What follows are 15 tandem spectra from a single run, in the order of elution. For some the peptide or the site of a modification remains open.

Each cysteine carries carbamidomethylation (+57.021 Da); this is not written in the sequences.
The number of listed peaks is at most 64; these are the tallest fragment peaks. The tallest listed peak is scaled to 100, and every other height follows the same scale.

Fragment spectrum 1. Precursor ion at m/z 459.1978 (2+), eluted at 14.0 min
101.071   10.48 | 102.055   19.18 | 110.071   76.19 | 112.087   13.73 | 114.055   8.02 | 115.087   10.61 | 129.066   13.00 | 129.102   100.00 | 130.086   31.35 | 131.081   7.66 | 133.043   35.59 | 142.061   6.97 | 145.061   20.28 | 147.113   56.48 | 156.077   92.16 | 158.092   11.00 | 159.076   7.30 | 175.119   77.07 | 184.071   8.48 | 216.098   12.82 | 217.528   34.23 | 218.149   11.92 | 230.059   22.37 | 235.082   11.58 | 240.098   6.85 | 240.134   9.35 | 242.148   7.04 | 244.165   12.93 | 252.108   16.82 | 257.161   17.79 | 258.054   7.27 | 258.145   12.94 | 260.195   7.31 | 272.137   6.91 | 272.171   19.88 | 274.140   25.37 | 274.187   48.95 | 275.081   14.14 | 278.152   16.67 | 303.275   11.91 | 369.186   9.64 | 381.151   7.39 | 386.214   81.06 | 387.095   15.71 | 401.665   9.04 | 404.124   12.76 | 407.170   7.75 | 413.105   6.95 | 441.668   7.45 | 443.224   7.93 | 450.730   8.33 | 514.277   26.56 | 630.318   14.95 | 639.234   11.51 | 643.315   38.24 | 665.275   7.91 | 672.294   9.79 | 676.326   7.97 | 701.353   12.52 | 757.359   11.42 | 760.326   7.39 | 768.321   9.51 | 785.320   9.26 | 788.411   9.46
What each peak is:
mz,ion
175.119,y1 +R
386.214,y3 +PN
514.277,y4 +Q
643.315,y5 +E
757.359,y6 +N
275.081,b2 +CN
404.124,b3 +E
158.092,y1-NH3
272.137,y2-NH3
369.186,y3-NH3
258.054,b2-NH3
387.095,b3-NH3
133.043,a1
101.071,imm Q
102.055,imm E
112.087,imm R-NH3
Call: CNEQPNR (almost certain, 99%)
Theoretical neutral mass: 916.3821 Da | Backbone bonds with an ion: 5 of 6 | Observed mass: 916.381 Da

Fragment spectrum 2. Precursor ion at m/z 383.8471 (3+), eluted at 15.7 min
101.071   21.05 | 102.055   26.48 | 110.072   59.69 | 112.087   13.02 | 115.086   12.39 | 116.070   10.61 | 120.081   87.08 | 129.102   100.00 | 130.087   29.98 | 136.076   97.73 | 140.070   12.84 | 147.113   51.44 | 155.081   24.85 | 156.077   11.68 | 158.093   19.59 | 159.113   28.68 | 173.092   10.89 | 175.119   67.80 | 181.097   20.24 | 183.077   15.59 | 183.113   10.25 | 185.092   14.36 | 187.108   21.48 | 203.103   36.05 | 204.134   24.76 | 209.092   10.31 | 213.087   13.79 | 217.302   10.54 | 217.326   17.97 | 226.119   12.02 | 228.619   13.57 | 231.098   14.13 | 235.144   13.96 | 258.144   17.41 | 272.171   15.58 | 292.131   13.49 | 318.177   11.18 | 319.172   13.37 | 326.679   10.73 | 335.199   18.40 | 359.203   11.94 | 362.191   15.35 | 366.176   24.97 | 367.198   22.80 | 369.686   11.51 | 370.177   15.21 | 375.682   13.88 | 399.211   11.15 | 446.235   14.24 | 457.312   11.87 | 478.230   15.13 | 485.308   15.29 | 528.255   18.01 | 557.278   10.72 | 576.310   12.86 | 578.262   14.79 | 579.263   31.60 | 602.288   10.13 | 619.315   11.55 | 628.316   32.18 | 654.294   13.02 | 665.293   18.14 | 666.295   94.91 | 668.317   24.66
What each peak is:
mz,ion
175.119,y1 +R
319.172,y3 +GS
228.619,y4^2 +H
557.278,y5 +T
628.316,y6 +A
231.098,b2 +TE
158.093,y1-NH3
369.686,y7-H2O^2
370.177,y7-NH3^2
213.087,b2-H2O
203.103,a2
101.071,imm Q
102.055,imm E
110.072,imm H
112.087,imm R-NH3
136.076,imm Y
Call: TEYQATHGSR (almost certain, 99%)
Theoretical neutral mass: 1148.5210 Da | Backbone bonds with an ion: 6 of 9 | Species: Homo sapiens | Observed mass: 1148.519 Da

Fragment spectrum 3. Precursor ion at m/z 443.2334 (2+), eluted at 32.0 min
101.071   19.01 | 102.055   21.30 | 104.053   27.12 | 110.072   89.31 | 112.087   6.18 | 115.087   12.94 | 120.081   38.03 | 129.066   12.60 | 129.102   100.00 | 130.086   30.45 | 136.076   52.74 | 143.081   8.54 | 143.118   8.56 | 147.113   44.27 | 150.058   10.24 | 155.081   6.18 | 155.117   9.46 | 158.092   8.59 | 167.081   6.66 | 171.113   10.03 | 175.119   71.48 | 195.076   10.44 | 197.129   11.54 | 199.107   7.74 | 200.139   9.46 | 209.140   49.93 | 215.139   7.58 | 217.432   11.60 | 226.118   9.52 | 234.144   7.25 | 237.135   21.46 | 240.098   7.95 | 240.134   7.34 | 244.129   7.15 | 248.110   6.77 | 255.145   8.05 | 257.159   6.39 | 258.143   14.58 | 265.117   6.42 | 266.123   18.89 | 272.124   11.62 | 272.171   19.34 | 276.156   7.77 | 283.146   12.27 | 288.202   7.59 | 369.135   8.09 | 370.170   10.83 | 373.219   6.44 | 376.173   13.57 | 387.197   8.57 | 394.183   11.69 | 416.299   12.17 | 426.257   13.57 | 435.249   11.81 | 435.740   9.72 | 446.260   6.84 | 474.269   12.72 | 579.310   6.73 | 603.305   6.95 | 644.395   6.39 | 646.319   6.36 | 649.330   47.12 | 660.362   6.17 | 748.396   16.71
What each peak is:
mz,ion
175.119,y1 +R
387.197,y3 +PD
649.330,y5 +YV
748.396,y6 +V
237.135,b2 +HV
158.092,y1-NH3
370.170,y3-NH3
209.140,a2
110.072,imm H
112.087,imm R-NH3
136.076,imm Y
Call: HVYVPDR (highly likely, 90%)
Theoretical neutral mass: 884.4505 Da | Backbone bonds with an ion: 4 of 6 | Species: Homo sapiens | Observed mass: 884.452 Da

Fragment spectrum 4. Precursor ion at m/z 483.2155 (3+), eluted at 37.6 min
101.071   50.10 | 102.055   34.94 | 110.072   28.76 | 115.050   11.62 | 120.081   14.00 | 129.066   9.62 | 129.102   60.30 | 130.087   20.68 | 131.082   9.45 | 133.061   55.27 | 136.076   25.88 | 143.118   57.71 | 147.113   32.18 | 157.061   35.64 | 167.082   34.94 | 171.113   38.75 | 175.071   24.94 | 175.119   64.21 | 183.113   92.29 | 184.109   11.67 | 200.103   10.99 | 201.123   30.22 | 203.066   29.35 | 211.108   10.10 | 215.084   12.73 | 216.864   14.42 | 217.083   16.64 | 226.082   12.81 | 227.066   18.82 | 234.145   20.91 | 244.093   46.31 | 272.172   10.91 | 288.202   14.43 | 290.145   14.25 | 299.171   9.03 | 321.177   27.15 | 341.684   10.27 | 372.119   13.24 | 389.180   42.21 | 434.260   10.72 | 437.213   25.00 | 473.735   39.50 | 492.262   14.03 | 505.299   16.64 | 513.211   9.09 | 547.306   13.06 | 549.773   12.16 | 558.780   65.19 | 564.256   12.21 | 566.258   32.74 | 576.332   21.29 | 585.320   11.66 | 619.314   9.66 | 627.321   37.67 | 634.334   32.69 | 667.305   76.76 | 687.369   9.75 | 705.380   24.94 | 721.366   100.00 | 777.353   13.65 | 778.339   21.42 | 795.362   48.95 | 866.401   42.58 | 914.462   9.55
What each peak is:
mz,ion
175.119,y1 +R
627.321,y5
914.462,y8 +SSL
203.066,b2 +SD
549.773,y10-H2O^2
175.071,a2
102.055,imm E
110.072,imm H
Call: SDESDSSLSEVHR (highly likely, 90%)
Theoretical neutral mass: 1446.6223 Da | Backbone bonds with an ion: 4 of 12 | Species: Homo sapiens | Observed mass: 1446.625 Da
Looks chimeric with: VAQTEFDR/2 at m/z 483.24, with b2 171.113, y2 290.145, b3 299.171, y3 437.213, y4 566.258, y5 667.305, y6 795.362, y7 866.401

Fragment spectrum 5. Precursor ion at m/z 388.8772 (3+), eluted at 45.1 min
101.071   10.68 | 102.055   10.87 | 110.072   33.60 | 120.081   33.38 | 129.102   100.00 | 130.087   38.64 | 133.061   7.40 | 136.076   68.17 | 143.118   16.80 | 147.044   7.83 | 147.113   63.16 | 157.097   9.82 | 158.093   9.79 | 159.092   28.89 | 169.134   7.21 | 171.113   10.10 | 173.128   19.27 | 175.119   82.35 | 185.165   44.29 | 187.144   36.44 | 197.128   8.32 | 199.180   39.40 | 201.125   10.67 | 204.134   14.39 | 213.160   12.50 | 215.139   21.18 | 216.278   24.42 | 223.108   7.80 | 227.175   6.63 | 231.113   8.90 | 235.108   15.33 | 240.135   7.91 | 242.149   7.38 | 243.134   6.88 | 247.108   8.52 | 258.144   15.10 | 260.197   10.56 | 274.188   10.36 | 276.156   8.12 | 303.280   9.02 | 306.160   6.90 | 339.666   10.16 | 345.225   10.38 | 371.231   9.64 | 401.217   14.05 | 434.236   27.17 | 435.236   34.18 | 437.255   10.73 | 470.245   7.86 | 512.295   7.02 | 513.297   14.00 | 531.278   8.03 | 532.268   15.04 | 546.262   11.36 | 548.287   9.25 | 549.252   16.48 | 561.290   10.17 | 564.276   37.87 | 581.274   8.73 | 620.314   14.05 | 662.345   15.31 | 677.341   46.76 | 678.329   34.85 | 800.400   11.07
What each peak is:
mz,ion
175.119,y1 +R
274.188,y2 +V
437.255,y3 +Y
158.093,y1-NH3
110.072,imm H
136.076,imm Y
Call: KYHADLYVR (more likely than not, 65%); SLYPSLEDLK (less likely, 5%); none of these (less likely, 30%)
Observed mass: 1163.610 Da

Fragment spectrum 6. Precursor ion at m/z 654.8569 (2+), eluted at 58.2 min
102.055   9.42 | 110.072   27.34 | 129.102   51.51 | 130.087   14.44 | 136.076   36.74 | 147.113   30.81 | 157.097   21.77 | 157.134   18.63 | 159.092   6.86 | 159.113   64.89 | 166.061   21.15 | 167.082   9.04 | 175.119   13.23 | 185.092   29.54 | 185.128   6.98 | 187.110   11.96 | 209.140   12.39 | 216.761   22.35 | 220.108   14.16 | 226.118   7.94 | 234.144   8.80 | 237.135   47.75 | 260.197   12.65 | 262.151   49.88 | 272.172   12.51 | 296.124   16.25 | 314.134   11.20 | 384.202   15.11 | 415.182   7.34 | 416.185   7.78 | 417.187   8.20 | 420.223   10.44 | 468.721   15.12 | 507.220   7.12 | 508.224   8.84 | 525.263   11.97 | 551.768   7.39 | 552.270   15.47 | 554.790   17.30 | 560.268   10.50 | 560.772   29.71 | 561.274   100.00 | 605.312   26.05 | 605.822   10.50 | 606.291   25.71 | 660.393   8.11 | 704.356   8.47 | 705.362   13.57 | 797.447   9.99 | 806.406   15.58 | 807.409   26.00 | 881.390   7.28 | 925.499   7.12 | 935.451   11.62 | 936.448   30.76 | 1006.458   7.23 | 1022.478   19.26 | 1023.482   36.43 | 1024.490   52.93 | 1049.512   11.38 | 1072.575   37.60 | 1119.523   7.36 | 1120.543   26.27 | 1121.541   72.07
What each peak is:
mz,ion
147.113,y1 +K
260.197,y2 +I
660.393,y6
797.447,y7 +H
925.499,y8 +Q
1072.575,y9 +F
605.312,y10^2 +H
237.135,b2 +VH
384.202,b3 +F
936.448,b8
468.721,b8^2
1049.512,b9 +L
525.263,b9^2
129.102,y1-H2O
130.087,y1-NH3
209.140,a2
102.055,imm E
110.072,imm H
Call: VHFQHSAELIK (almost certain, 99%)
Theoretical neutral mass: 1307.6986 Da | Backbone bonds with an ion: 8 of 10 | Species: Homo sapiens | Observed mass: 1307.699 Da

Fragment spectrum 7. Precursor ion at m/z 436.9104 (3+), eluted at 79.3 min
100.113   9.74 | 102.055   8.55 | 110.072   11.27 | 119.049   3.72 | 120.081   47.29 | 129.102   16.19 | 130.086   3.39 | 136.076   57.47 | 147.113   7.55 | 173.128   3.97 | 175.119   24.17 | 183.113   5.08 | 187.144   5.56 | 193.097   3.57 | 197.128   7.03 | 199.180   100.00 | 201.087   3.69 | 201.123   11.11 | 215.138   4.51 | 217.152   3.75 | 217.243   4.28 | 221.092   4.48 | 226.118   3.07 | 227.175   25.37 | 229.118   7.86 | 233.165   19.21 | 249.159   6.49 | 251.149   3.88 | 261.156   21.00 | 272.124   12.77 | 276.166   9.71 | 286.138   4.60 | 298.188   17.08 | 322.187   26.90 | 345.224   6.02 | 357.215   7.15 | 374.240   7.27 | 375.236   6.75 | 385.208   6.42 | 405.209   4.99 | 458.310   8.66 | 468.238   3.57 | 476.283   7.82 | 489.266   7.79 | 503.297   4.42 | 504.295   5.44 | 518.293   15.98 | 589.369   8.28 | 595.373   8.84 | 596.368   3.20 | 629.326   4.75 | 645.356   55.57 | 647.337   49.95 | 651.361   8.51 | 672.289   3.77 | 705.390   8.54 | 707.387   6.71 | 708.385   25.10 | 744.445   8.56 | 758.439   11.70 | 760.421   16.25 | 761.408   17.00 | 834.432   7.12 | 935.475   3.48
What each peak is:
mz,ion
175.119,y1 +R
705.390,y6
834.432,y7 +E
935.475,y8 +T
468.238,y8^2
261.156,b2 +FI
374.240,b3 +L
233.165,a2
102.055,imm E
120.081,imm F
Call: FILTESDTVKR (almost certain, 99%)
Theoretical neutral mass: 1307.7085 Da | Backbone bonds with an ion: 5 of 10 | Species: Homo sapiens | Observed mass: 1307.709 Da

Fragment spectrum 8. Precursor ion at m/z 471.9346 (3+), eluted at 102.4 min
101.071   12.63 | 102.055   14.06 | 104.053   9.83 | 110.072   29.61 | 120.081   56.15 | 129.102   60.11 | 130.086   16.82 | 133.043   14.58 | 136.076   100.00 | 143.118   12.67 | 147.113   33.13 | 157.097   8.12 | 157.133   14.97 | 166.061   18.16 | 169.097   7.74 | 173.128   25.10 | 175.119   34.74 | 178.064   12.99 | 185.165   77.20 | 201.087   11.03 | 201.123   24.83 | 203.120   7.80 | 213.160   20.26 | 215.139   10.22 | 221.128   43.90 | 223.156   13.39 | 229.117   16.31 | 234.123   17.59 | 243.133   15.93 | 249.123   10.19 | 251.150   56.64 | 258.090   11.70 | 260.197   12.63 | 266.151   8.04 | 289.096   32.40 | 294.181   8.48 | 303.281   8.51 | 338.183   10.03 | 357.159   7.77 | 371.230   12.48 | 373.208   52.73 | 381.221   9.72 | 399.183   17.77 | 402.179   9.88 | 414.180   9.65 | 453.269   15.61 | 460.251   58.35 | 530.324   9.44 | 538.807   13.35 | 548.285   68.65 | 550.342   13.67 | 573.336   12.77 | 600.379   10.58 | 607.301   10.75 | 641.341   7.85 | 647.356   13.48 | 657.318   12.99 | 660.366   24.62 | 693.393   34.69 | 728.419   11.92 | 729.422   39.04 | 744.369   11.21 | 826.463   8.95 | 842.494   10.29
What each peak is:
mz,ion
175.119,y1 +R
460.251,y4 +GVE
573.336,y5 +I
660.366,y6 +S
243.133,b4^2
641.341,b6 +VG
234.123,b4-H2O^2
102.055,imm E
133.043,imm C(cam)
Call: KVPCVGLSIGVER (highly likely, 90%)
Theoretical neutral mass: 1412.7810 Da | Backbone bonds with an ion: 6 of 12 | Observed mass: 1412.782 Da

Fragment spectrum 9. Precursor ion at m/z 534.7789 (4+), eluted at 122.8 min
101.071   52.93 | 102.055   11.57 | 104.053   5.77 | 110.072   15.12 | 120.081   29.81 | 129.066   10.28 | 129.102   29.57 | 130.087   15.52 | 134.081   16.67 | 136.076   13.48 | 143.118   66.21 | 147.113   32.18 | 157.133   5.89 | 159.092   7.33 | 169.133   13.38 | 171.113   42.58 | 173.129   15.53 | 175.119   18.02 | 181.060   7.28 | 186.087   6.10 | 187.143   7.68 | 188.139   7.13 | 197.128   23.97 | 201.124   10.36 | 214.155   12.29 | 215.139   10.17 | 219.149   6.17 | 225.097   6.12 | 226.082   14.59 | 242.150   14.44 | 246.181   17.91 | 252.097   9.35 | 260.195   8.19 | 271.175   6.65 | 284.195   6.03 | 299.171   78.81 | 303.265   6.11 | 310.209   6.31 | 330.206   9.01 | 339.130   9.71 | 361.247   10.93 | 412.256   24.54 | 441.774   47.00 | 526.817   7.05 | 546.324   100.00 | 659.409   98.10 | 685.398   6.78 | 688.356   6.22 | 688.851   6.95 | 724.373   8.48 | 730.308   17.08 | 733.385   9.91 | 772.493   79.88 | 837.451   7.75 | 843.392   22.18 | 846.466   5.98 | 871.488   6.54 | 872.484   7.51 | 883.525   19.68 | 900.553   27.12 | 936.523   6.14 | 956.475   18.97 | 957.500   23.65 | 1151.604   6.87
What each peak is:
mz,ion
147.113,y1 +K
246.181,y2 +V
733.385,y6
846.466,y7 +L
1151.604,y10 +PHA
688.356,y12^2 +HS
129.102,y1-H2O
130.087,y1-NH3
226.082,b2-H2O
102.055,a1
101.071,imm Q
104.053,imm M
110.072,imm H
120.081,imm F
Call: ENASIFVHSPHALMLQDVK (highly likely, 90%)
Theoretical neutral mass: 2135.0834 Da | Backbone bonds with an ion: 6 of 18 | Species: Homo sapiens | Observed mass: 2135.086 Da

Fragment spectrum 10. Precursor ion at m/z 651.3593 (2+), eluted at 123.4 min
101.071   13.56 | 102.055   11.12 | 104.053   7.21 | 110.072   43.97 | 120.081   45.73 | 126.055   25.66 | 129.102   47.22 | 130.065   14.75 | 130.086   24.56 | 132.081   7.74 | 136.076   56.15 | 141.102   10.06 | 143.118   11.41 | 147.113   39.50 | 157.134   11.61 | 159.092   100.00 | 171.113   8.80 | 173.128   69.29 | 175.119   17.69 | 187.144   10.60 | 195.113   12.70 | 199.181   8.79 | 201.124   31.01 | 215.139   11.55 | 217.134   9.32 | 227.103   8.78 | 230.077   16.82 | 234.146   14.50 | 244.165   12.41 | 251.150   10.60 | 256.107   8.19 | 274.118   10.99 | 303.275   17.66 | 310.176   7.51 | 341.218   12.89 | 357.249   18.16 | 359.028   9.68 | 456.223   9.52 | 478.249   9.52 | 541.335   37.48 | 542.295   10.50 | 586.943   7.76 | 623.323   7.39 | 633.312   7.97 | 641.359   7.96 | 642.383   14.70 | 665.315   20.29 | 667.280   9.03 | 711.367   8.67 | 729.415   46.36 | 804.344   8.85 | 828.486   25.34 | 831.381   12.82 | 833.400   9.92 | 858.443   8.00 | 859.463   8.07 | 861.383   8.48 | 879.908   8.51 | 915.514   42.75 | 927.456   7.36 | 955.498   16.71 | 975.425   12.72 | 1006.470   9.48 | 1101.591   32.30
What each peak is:
mz,ion
147.113,y1 +K
357.249,y3 +PI
541.335,y5 +PS
642.383,y6 +T
729.415,y7 +S
828.486,y8 +V
915.514,y9 +S
1101.591,y10 +W
201.124,b2 +SI
858.443,b8
129.102,y1-H2O
130.086,y1-NH3
542.295,y10-H2O^2
456.223,b4-H2O
927.456,b9-H2O
173.128,a2
256.107,int WS-H2O
274.118,int WS
159.092,imm W
Call: SIWSVSTPSPIK (almost certain, 99%)
Theoretical neutral mass: 1300.7027 Da | Backbone bonds with an ion: 9 of 11 | Species: Homo sapiens | Observed mass: 1300.704 Da

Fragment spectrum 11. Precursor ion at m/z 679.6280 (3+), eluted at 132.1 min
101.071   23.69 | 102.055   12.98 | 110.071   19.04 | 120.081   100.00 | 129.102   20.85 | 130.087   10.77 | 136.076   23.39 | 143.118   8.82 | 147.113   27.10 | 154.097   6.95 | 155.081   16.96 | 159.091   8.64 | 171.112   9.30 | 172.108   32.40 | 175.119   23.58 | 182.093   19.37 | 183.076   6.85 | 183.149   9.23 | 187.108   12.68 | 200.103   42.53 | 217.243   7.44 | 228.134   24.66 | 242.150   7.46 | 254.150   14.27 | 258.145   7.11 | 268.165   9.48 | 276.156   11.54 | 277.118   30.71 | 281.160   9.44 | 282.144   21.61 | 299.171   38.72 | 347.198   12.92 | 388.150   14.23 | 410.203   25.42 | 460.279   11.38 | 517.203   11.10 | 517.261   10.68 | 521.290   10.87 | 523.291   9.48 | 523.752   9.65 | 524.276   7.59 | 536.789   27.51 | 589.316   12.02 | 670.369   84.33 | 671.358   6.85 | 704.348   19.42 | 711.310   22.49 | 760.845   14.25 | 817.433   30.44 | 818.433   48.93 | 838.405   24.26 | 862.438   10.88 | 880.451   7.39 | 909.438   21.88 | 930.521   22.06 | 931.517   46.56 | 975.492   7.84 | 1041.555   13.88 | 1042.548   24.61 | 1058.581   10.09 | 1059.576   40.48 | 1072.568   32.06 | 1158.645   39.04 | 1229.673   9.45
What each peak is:
mz,ion
175.119,y1 +R
838.405,y8
909.438,y9 +A
523.752,y10^2 +H
711.310,y13^2 +MED
760.845,y14^2 +V
388.150,b3 +[-17.0265]-QEF
228.134,int GLG
101.071,imm Q
102.055,imm E
110.071,imm H
120.081,imm F
136.076,imm Y
Call: [-17.0265]-QEFEVMEDHAGTYGLGDR (highly likely, 90%)
Theoretical neutral mass: 2035.8582 Da | Backbone bonds with an ion: 7 of 17 | Species: Homo sapiens | Observed mass: 2035.862 Da
Looks chimeric with: QAVQILDELAEK/2 at m/z 678.87, with y1 147.113, b2 200.103, y2 276.156, b3 299.171, y4 460.279, y5 589.316, y6 704.348, y7 817.433

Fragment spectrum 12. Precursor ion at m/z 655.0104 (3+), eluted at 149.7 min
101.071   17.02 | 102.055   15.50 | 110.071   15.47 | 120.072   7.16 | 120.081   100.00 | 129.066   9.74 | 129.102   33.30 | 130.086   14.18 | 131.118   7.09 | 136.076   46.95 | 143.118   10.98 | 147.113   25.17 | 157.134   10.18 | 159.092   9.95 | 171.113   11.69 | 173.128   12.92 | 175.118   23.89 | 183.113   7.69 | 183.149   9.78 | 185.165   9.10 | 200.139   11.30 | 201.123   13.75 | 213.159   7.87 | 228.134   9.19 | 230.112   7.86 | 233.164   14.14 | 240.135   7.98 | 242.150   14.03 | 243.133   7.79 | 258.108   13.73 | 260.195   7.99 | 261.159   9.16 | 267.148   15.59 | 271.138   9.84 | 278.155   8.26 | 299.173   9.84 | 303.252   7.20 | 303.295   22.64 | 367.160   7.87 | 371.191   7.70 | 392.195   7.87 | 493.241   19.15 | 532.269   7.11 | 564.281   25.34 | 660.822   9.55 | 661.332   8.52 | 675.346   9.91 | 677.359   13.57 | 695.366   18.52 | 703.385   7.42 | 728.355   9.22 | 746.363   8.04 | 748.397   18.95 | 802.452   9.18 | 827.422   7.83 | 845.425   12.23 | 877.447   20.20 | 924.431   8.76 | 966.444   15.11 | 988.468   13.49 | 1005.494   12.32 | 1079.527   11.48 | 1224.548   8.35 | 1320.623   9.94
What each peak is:
mz,ion
147.113,y1 +K
278.155,y2 +M
392.195,y3 +N
493.241,y4 +T
564.281,y5 +A
677.359,y6 +L
748.397,y7 +A
877.447,y8 +E
1005.494,y9 +Q
228.134,b2 +QV
746.363,b8
845.425,b9 +V
129.102,y1-H2O
130.086,y1-NH3
988.468,y9-NH3
728.355,b8-H2O
827.422,b9-H2O
101.071,a1
200.139,a2
371.191,int IQE
102.055,imm E
Call: QVSSLSSGVIQEALATNMK (almost certain, 99%)
Theoretical neutral mass: 1962.0092 Da | Backbone bonds with an ion: 12 of 18 | Species: Homo sapiens | Observed mass: 1962.009 Da

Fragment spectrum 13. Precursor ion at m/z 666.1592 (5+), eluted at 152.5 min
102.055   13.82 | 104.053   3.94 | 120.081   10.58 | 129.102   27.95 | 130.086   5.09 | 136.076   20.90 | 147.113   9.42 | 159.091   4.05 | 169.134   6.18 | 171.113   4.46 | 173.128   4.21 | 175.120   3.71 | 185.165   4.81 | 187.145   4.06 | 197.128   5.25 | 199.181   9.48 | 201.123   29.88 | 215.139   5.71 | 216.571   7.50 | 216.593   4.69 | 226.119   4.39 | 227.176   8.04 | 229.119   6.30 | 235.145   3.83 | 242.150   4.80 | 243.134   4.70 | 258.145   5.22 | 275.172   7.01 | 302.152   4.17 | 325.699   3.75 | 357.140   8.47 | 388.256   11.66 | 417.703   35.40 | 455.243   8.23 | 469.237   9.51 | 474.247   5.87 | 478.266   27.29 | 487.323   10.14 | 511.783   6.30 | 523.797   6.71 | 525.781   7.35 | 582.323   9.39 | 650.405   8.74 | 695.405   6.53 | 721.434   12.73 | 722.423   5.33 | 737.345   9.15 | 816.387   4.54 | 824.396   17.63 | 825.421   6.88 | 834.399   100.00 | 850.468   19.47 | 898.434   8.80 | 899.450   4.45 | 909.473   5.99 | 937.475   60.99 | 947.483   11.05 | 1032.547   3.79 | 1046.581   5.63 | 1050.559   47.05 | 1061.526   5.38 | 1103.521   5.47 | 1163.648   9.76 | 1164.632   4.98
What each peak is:
mz,ion
147.113,y1 +K
275.172,y2 +Q
388.256,y3 +I
487.323,y4 +V
325.699,y5^2 +Y
721.434,y6 +A
850.468,y7 +E
1046.581,y9 +PV
523.797,y9^2
229.119,b2 +DI
582.323,b5 +KPQ
695.405,b6 +L
947.483,b24^3
129.102,y1-H2O
130.086,y1-NH3
258.145,y2-NH3
201.123,a2
102.055,imm E
136.076,imm Y
Call: DIKPQLELIEDEEKLKETEPVEAYVIQK (highly likely, 90%)
Theoretical neutral mass: 3325.7545 Da | Backbone bonds with an ion: 11 of 27 | Species: Homo sapiens | Observed mass: 3325.760 Da
Looks chimeric with: GSVHSLDAGLLLPSGDPFSK/3 at m/z 666.35, with y4 478.266, y7 737.345, b9 824.396, y8 834.399, b10 937.475, b11 1050.559, b12 1163.648

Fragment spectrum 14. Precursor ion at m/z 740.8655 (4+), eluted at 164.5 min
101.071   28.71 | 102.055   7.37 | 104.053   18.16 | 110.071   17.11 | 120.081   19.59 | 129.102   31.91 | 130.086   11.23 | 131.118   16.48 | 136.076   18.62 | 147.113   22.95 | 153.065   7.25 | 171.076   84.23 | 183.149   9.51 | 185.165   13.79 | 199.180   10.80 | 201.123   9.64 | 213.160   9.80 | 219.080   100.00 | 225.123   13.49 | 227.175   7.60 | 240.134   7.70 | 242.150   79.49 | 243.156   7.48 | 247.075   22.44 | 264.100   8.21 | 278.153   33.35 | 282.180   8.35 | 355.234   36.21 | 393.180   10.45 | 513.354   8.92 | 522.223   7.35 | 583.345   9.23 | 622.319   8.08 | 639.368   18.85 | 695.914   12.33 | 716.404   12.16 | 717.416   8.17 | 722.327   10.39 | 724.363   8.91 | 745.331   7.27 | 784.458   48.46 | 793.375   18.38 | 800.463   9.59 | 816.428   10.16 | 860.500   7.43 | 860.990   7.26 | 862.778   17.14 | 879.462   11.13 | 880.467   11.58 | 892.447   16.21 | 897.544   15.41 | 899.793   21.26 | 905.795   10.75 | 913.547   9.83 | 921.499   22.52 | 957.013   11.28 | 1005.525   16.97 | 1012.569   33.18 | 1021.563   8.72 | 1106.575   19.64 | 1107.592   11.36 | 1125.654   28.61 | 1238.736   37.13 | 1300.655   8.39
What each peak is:
mz,ion
147.113,y1 +K
278.153,y2 +M
393.180,y3 +D
522.223,y4 +E
793.375,y7 +ASL
892.447,y8 +V
1005.525,y9 +L
1106.575,y10 +T
622.319,y11^2 +H
1300.655,y12 +G
724.363,y13^2 +F
816.428,y15^2 +AL
921.499,y17^2 +PL
957.013,y18^2 +A
862.778,y24^3
247.075,b2 +DM
129.102,y1-H2O
130.086,y1-NH3
219.080,a2
282.180,int APL
101.071,imm Q
102.055,imm E
104.053,imm M
110.071,imm H
120.081,imm F
Call: DMQGTEEEKAPLALFGHTLVASLEDMK (almost certain, 99%)
Theoretical neutral mass: 2959.4307 Da | Backbone bonds with an ion: 16 of 26 | Species: Homo sapiens | Observed mass: 2959.433 Da

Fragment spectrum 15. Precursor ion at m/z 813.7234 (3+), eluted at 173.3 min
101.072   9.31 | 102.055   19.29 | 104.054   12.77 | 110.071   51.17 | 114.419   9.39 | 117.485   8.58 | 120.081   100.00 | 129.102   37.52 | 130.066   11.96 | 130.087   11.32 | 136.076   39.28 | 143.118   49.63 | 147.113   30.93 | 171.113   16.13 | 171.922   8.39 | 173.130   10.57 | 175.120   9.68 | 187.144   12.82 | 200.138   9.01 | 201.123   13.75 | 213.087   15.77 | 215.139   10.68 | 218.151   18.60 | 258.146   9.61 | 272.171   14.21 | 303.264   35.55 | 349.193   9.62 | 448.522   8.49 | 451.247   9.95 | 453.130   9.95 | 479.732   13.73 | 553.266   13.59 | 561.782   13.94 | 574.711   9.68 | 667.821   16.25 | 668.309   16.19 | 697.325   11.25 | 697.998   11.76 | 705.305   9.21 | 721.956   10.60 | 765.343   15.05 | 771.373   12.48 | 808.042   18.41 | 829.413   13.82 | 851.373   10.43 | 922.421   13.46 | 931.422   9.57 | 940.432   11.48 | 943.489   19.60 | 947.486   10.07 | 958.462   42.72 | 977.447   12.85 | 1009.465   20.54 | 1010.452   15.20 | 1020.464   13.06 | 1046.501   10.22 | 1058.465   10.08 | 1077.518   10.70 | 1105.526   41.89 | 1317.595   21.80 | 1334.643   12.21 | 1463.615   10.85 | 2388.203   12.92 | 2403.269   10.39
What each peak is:
mz,ion
147.113,y1 +K
218.151,y2 +A
349.193,y3 +M
922.421,y8
1009.465,y9 +S
561.782,y10^2 +L
1334.643,y12 +PD
667.821,y12^2
829.413,b7
958.462,b8 +E
479.732,b8^2
1105.526,b9 +F
553.266,b9^2
1317.595,b11 +PD
977.447,b17^2
129.102,y1-H2O
130.087,y1-NH3
200.138,y2-H2O
201.123,y2-NH3
808.042,prec-NH3^3
213.087,int PD
102.055,imm E
104.054,imm M
110.071,imm H
120.081,imm F
Call: LRFPAEDEFPDLSAHNNHMAK (almost certain, 99%)
Theoretical neutral mass: 2438.1437 Da | Backbone bonds with an ion: 10 of 20 | Species: Homo sapiens | Observed mass: 2438.148 Da

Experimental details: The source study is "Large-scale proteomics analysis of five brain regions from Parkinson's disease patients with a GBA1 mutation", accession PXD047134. This sample is of Homo sapiens origin. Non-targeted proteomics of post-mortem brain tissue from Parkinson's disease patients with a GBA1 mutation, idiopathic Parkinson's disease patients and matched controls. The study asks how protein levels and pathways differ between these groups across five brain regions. Recorded for this sample: material: brain tissue; clinical group: idiopathic Parkinson's disease. Proteins were subjected to digestion with trypsin. MS/MS on Q Exactive HF, fragmentation by HCD.